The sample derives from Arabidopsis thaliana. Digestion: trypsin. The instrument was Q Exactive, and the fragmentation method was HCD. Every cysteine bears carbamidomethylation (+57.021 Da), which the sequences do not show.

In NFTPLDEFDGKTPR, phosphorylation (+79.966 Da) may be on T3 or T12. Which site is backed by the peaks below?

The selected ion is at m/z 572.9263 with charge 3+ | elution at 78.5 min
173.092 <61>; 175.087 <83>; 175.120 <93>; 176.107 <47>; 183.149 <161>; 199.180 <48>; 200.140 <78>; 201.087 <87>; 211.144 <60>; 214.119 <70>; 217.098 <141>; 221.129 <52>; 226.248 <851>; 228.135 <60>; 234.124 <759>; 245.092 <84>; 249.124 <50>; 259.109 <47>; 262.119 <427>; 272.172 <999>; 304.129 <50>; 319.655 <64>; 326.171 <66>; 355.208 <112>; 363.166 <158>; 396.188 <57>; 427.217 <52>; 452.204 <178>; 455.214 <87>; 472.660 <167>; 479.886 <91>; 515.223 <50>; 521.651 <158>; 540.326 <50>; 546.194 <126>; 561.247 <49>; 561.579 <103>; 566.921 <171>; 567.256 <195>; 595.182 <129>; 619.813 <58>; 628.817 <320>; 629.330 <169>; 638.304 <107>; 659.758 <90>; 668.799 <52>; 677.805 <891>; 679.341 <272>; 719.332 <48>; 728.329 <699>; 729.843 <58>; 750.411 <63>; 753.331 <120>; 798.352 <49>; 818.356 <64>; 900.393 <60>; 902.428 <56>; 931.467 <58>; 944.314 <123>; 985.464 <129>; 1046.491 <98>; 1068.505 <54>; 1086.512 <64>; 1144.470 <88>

T12 is the site: NFTPLDEFDGKT[Phospho]PR. Fits T12, not T3: b3 at 363.166, y11^2 at 677.805 and y6 at 753.331.

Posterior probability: 99%
Ions assigned:
y1 175.12
y2 272.17
y5 638.30
y5^2 319.66
y6 753.33
y7 900.39
y8^2 515.22
y9 1144.47
y11^2 677.81
y11^3 452.20
y12^2 728.33
b2 262.12
b3 363.17
y3-98 355.21
y5-98 540.33
y8-98 931.47
y9-98 1046.49
y11-98^2 628.82
y11-18^2 668.80
y12-98^2 679.34
y12-18^2 719.33
b2-17 245.09
a2 234.12
prec-18^3 566.92
prec-17^3 567.26
PL-28 internal 183.15
PL internal 211.14
FT-28 internal 221.13
FT internal 249.12
PLD internal 326.17
TPLD internal 427.22
PLDE internal 455.21